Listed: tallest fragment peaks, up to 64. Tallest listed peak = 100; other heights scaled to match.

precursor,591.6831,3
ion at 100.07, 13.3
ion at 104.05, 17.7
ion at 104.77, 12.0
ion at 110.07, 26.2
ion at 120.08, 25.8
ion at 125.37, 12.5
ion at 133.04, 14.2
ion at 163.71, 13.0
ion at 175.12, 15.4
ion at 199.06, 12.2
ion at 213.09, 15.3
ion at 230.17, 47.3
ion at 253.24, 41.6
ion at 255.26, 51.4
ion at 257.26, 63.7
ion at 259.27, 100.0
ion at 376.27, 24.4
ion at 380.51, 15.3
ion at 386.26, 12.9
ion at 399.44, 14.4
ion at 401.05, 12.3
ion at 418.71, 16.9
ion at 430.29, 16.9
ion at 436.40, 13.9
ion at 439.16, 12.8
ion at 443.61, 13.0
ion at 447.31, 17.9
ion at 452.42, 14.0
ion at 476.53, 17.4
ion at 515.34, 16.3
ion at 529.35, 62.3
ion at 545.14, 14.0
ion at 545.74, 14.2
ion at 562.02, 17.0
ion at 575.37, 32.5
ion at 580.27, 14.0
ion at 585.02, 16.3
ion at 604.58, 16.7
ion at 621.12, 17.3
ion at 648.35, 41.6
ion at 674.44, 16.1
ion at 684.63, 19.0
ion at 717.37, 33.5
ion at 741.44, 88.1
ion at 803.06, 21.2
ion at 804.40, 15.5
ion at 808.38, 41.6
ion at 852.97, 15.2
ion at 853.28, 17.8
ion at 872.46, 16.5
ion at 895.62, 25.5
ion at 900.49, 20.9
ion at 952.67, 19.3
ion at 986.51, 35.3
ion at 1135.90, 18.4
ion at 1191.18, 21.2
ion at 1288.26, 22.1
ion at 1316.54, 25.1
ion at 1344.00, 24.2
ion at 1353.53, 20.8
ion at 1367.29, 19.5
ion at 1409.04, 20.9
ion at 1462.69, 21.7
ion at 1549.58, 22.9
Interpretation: [+229.1629]-SLVPDMNLVQAK[+229.1629]
Reliability: near certain, 99%
PTMs: a TMT 6/10/11-plex tag on the N-terminus and a TMT 6/10/11-plex tag on K12
Formula: C73[13C]8H139N17[15N]2O22S
Theoretical neutral mass: 1772.0272 Da
Matched intensity: 24%
Backbone bonds with an ion: 9 of 11
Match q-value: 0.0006
Protein: Large ribosomal subunit protein bL12m (MGAL_10B083196, A0A8B6DAJ6)
Position in protein: 138-149
Protein's organism: Mytilus galloprovincialis
Measured neutral mass: 1772.027 Da
Order taken from the database: S1-L2, P4-D5
Annotated peaks:
ion	m/z
Imm-M	104.05
tag ion	230.17
y1	376.27
b2	430.29
y2	447.31
b3	529.35
y3	575.37
y4	674.44
b5	741.44
b6	872.46
b7	986.51

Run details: Material from Mytilus galloprovincialis was analysed. Recorded for this sample: run type: fraction series; material: gills; mixed conditions: control, solvent control (acetone) and TDCPP 10 µg/L at 7 and 28 days; extract: high pH reversed-phase peptide fraction; fraction: fraction 6. Digestion of the proteins employed trypsin. MS instrument: LTQ Orbitrap Elite.